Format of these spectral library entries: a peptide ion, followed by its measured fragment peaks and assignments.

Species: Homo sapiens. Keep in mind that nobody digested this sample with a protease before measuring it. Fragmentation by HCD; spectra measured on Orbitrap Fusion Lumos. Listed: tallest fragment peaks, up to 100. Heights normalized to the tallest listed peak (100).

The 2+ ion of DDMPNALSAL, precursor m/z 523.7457
948.541, 9
929.583, 15
899.585, 7
898.472, 10
835.458, 29
827.434, 19
826.427, 7
826.338, 7 b8-18
819.463, 20
816.499, 60
799.478, 7
786.509, 38
784.291, 6
769.482, 15
757.316, 8 b7
722.408, 8
713.255, 10
704.362, 11
702.455, 6
696.342, 6
685.390, 17 y7
681.322, 6
673.427, 15
669.431, 15
667.376, 6 y7-18
644.234, 27 b6
623.341, 14
615.993, 7
606.328, 6
556.346, 22
555.336, 9
539.319, 14
536.283, 8
514.832, 6
511.251, 6
483.257, 7
476.278, 9
467.190, 6
465.245, 13
426.234, 10
423.198, 10
414.179, 7
410.234, 31
402.211, 7
400.238, 6
396.224, 20
389.239, 10
374.243, 9
368.229, 8
352.161, 7
334.140, 14
333.151, 6
322.175, 10
315.166, 8
290.171, 8 y3
283.140, 52
272.159, 6 y3-18
261.160, 43
254.149, 7
242.186, 11
233.165, 74
231.170, 19
231.061, 33 b2
229.129, 6
227.175, 8
219.134, 6
219.113, 11
213.159, 13
212.103, 23
203.139, 43 y2
203.066, 15 a2
202.136, 6
202.107, 9
201.123, 8
200.139, 8
199.180, 18
197.128, 10
191.118, 22
187.107, 6
185.165, 41
185.056, 10
183.113, 7
178.216, 12
173.128, 9
169.133, 10
166.086, 11
159.076, 28
157.133, 9
143.118, 6
136.076, 12
133.086, 6
132.102, 77 y1
131.082, 16
129.102, 23
123.117, 13
122.054, 9
120.081, 100
120.058, 69
118.086, 21
110.071, 9
Assignment confidence: confident, 99%